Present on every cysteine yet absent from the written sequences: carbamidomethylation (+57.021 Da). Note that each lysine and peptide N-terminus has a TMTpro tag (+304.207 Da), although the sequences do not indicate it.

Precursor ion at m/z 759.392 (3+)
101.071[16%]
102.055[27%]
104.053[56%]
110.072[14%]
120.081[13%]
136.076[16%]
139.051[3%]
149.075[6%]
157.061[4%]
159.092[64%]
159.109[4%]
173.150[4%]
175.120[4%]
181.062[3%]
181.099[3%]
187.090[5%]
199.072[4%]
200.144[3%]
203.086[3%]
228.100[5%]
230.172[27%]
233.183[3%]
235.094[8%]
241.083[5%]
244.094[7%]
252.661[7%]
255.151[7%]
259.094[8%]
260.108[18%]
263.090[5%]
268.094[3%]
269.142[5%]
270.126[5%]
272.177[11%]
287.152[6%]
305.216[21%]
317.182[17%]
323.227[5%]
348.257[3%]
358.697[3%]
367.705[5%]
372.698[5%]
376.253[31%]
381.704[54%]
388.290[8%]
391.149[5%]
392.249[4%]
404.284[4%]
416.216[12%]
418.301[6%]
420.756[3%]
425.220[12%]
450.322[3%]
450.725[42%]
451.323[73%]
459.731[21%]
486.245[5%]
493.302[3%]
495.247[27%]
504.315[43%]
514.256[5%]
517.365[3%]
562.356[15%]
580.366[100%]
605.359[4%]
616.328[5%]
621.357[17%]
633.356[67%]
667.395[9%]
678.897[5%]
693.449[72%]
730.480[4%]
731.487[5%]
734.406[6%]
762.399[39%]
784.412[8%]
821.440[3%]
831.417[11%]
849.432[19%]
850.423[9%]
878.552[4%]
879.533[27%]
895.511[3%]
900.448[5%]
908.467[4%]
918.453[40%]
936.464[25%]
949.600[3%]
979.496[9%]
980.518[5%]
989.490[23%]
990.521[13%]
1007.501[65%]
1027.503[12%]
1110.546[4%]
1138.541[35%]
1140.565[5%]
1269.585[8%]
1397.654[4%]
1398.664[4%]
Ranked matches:
1) AQEESSAMMQWLEK (0.99)
Modified residues: only the fixed ones | Monoisotopic mass: 2275.1474 Da | Matched intensity: 64% | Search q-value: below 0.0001 | Species: Mus musculus | Stretches of unproven order: none
Matched peaks:
imm. Q	101.071
imm. E	102.055
imm. M	104.053
imm. W	159.092
internal-AM	203.086
internal-MM-CO	235.094
internal-EE-H2O	241.083
internal-EE	259.094
internal-MQ	260.108
internal-MM	263.090
tag ion	305.216
a(1)	348.257
b(1)	376.253
internal-MMQ	391.149
y(1)	451.323
b(2)	504.315
y(2)-H2O	562.356
y(2)	580.366
a(3)	605.359
b(3)-NH3	616.328
b(3)	633.356
y(3)	693.449
a(4)	734.406
b(4)	762.399
a(5)	821.440
b(5)-H2O	831.417
b(5)	849.432
y(4)	879.533
a(6)	908.467
b(6)-H2O	918.453
b(6)	936.464
b(7)-H2O	989.490
b(7)	1007.501
a(8)	1110.546
b(8)	1138.541
b(9)	1269.585
b(10)	1397.654
b(10) 13C	1398.664
Apparently also in the isolation window: STQYQDLLQDLSEK, 3+, precursor 759.42. Ions: b(3) 621.357, y(3) 667.395, y(5) 895.511, b(6) 1027.503

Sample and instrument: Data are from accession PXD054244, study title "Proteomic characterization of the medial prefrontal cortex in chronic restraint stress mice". The sample comes from Mus musculus. Recorded for this sample: material: medial prefrontal cortex. The protease used was trypsin. Instrument = Orbitrap Fusion Lumos.